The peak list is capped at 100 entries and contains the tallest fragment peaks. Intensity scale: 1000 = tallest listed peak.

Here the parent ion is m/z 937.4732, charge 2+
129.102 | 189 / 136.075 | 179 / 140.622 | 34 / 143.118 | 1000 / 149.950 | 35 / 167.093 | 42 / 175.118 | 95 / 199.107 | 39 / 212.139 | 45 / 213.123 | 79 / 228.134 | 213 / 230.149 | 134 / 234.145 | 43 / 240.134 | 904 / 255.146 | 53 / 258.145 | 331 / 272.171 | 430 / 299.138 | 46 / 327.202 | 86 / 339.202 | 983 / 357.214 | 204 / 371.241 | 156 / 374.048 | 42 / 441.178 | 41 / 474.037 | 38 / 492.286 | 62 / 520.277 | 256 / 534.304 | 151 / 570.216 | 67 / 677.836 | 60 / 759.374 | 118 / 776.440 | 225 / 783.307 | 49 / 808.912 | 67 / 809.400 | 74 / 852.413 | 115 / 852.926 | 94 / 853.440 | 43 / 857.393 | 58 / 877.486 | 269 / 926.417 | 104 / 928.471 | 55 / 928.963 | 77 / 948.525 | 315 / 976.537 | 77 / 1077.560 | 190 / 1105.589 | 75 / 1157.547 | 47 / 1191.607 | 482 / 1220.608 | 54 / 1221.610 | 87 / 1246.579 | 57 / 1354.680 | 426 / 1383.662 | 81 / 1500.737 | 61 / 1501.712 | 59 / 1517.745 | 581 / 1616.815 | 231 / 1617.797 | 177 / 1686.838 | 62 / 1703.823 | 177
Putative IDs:
#1 [Carbamidomethyl]-ISVYYNEATGGKYVPR (strong)
Mods: carbamidomethylation on the N-terminus; Explained intensity: 81%; Cleavages seen: 13 of 15; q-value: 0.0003; Protein: Tubulin beta-5 chain (Tubb5, P99024); Position in protein: 47-62; Measured neutral mass: 1872.932 Da
Labelled peaks: 136.075: imm Y | 143.118: a_1 | 175.118: y_1 | 230.149: a_2 | 240.134: b_2-18 | 255.146: y_2-17 | 258.145: b_2 | 272.171: y_2 | 339.202: b_3-18 | 357.214: b_3 | 371.241: y_3 | 441.178: int(YYN) | 520.277: b_4 | 534.304: y_4 | 570.216: int(YYNE) | 677.836: y_12(2+) | 759.374: y_13(2+) | 776.440: y_7 | 808.912: y_14(2+) | 852.413: y_15(2+) | 877.486: y_8 | 926.417: b_7 | 928.471: precursor-18(2+) | 928.963: precursor-17(2+) | 948.525: y_9 | 1077.560: y_10 | 1191.607: y_11 | 1354.680: y_12 | 1500.737: y_13-17 | 1517.745: y_13 | 1616.815: y_14 | 1686.838: y_15-17 | 1703.823: y_15

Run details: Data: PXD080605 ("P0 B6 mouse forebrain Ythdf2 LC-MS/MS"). Sample from Mus musculus. Forebrain lysate co-immunoprecipitated with Ythdf2 antibody or IgG on Protein A/G Dynabeads; SDS-PAGE, in-gel reduction, alkylation and trypsin/Lys-C digestion; C18 cleanup; nanoLC (PepMap C18, 50 cm) on a Q Exactive Plus. The sample: strain: C57BL/6; material: forebrain; time: postnatal day 0; genotype: wild type; treatment: Ythdf2 antibody pull-down; extract: co-immunoprecipitation, in-gel digest. Proteins were subjected to digestion with trypsin. The peptide ions were fragmented by HCD; the mass spectrometer was Q Exactive Plus.